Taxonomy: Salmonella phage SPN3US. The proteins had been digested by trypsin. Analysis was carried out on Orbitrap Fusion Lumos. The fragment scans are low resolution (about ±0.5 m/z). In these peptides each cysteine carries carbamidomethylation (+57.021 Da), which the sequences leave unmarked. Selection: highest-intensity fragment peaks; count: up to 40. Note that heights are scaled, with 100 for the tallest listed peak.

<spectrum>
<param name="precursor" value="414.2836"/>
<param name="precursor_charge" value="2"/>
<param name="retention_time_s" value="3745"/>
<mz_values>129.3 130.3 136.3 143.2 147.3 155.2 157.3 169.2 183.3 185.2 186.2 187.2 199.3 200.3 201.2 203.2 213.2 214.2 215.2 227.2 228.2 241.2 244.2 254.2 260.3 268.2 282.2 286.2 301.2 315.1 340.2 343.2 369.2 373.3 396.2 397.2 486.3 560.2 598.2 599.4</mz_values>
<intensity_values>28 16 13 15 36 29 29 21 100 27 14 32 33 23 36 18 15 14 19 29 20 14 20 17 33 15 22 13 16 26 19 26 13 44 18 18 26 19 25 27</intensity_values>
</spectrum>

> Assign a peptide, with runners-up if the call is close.
* EVLILLK 99%

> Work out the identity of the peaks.
y(1): 147.3
a(2): 201.2
y(2): 260.3
y(3): 373.3
y(4): 486.3
y(5): 599.4

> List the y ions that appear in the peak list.
y1, y2, y3, y4 and y5.

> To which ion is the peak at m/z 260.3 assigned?
The peak at m/z 260.3 is the ion y(2), which here means the last 2 residues (LK), charge 1+.